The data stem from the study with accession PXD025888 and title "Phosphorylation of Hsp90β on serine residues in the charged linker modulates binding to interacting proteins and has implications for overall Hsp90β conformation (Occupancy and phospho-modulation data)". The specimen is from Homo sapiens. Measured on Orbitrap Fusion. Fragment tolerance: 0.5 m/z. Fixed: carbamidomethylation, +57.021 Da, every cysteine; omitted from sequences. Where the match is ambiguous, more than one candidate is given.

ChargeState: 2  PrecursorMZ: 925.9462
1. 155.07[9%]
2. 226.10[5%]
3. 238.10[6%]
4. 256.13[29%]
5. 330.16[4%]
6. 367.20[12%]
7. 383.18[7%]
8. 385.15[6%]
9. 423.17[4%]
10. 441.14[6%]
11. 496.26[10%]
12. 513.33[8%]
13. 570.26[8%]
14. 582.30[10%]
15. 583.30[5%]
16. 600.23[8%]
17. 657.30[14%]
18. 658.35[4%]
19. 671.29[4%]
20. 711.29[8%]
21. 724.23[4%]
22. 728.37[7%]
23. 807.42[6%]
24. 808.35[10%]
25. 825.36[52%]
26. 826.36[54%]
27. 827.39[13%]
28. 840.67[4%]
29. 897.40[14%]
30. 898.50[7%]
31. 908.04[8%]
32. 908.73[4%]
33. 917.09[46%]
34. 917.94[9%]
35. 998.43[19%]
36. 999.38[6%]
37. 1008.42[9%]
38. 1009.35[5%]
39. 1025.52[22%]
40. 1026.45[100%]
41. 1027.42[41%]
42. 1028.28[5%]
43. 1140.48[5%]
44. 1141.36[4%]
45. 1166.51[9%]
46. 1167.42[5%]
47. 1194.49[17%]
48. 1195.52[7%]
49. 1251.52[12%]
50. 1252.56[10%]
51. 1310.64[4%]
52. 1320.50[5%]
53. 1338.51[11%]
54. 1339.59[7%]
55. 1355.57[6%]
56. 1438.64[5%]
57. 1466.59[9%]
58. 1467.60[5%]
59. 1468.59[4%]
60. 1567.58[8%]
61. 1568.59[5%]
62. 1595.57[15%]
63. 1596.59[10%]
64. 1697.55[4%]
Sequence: R[Label:13C(6)15N(4)]SELSQDAEPAGSQETK[Label:13C(6)15N(2)], 99%
Molecular formula: C61[13C]12H121N17[15N]6O32
Monoisotopic mass: 1849.8773 Da
Precursor mass error: +0.3 ppm
Intensity explained: 85%
Backbone bonds with an ion: 12 of 16
Source protein: U3 small nucleolar RNA-associated protein 14 homolog A (UTP14A, Q9BVJ6)
Protein's organism: Homo sapiens
Measured neutral mass: 1849.878 Da
Explained peaks: 155.07 -> y1, 256.13 -> y2, 385.15 -> y3, 600.23 -> y5, 657.30 -> y6, 728.37 -> y7, 825.36 -> y8, 1025.52 -> y10, 1140.48 -> y11, 1355.57 -> y13, 383.18 -> b3, 496.26 -> b4, 711.29 -> b6, 826.36 -> b7, 897.40 -> b8, 1026.45 -> b9, 1194.49 -> b11, 1251.52 -> b12, 1466.59 -> b14, 1595.57 -> b15, 238.10 -> y2-H2O, 367.20 -> y3-H2O, 582.30 -> y5-H2O, 807.42 -> y8-H2O, 1320.50 -> b13-H2O, 226.10 -> a2, 998.43 -> a9, 1166.51 -> a11, 1310.64 -> a13, 1438.64 -> a14, 808.35 -> b7-H2O or y8-NH3, 1008.42 -> b9-H2O or y10-NH3, 1338.51 -> b13 or y13-NH3, 917.09 -> prec-H2O++, 658.35 -> y6 M+1, 827.39 -> b7 M+1, 898.50 -> b8 M+1, 1027.42 -> b9 M+1, 1141.36 -> y11 M+1, 1195.52 -> b11 M+1, 1252.56 -> b12 M+1, 1467.60 -> b14 M+1, 1596.59 -> b15 M+1